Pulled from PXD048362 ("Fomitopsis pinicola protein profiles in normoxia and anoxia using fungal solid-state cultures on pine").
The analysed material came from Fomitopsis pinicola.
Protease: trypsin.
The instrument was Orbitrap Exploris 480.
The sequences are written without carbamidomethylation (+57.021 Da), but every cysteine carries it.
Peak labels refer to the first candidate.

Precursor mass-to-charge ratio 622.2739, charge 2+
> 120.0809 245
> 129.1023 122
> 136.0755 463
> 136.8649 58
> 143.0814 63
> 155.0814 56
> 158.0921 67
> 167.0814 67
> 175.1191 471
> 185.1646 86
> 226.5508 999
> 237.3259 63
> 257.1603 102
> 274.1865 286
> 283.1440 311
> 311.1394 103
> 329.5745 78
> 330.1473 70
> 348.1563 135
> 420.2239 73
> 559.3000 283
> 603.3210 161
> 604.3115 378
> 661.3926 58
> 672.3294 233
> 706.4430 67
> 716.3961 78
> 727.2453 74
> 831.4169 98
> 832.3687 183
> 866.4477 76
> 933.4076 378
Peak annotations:
120.0809: immonium F
136.0755: immonium Y
155.0814: GP internal
158.0921: y1-NH3
175.1191: y1
257.1603: y2-NH3
274.1865: y2
283.1440: a2
311.1394: b2
672.3294: y6
832.3687: y7
933.4076: y8
Candidates, best first:
- YFTCGPDEVR, 99%
Modifications: only the fixed ones; Calculated mass: 1242.5339 Da; Precursor mass error: -0.5 ppm; Intensity explained: 48%; Bond coverage: 5 of 9; Precursor neutral mass: 1242.533 Da